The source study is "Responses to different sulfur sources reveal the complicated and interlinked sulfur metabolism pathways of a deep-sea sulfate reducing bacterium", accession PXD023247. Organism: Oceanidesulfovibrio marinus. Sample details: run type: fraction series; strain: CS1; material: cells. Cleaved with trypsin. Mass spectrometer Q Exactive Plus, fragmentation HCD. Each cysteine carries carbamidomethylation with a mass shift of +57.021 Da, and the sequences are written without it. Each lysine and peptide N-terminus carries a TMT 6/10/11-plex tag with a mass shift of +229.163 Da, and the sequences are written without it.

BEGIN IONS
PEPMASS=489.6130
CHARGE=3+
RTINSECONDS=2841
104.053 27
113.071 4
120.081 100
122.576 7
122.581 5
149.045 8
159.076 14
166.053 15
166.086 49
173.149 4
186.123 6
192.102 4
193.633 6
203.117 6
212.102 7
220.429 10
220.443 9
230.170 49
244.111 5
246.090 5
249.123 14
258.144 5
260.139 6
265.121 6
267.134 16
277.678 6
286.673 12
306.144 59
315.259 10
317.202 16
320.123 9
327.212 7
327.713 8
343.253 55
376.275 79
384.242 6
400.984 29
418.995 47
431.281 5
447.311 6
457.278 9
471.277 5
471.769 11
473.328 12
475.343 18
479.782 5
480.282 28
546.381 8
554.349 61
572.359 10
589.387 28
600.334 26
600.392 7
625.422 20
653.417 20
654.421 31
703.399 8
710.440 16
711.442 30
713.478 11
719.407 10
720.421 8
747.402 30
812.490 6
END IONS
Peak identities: y1 = 376.275; y2 = 475.343; y3 = 589.387; y4 = 720.421; b1 = 317.202; b3 = 600.334; b4 = 747.402; y3-17 = 572.359; y4-17 = 703.399; a4 = 719.407; immonium M = 104.053; immonium F = 120.081; tag ion = 230.170
Matches:
#1 SPWFMNVK	confident, 99%
Theoretical neutral mass: 1465.8157 Da | Error: +1.0 ppm | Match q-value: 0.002